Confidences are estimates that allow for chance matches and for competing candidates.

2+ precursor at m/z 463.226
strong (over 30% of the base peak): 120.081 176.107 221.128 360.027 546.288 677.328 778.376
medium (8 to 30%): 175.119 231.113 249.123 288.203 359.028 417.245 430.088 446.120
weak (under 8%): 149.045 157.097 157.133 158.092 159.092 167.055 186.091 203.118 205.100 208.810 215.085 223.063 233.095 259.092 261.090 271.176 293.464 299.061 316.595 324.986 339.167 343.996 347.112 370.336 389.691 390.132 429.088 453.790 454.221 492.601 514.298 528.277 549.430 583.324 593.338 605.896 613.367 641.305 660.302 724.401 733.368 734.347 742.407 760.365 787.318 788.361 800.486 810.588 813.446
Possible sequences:
#1 FTMEEIR, 99%
Theoretical neutral mass: 924.4375 Da | Bond coverage: 6 of 6 | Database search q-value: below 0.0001 | Source protein: Elongation factor Tu, chloroplastic (CHLRE_12g516200v5, A8JHX9) | Taxon: Chlamydomonas reinhardtii | Observed mass: 924.437 Da | Residues the ladder does not order: none
Peak assignments:
175.119	y(1) +R
288.203	y(2) +I
417.245	y(3) +E
546.288	y(4) +E
677.328	y(5) +M
339.167	y(5)^2
778.376	y(6) +T
389.691	y(6)^2
249.123	b(2) +FT
158.092	y(1)-17
271.176	y(2)-17
528.277	y(4)-18
660.302	y(5)-17
760.365	y(6)-18
231.113	b(2)-18
221.128	a(2)
454.221	precursor-18^2
205.100	internal TM-28
215.085	internal TM-18
233.095	internal TM
259.092	internal EE
261.090	internal ME
390.132	internal MEE
120.081	F immonium

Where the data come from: The sample derives from Chlamydomonas reinhardtii. The sample: material: soluble secretome of mating gametes; extract: SDS-PAGE gel slice, tryptic digest. The enzyme used for digestion was trypsin. MS/MS acquired on Orbitrap Fusion.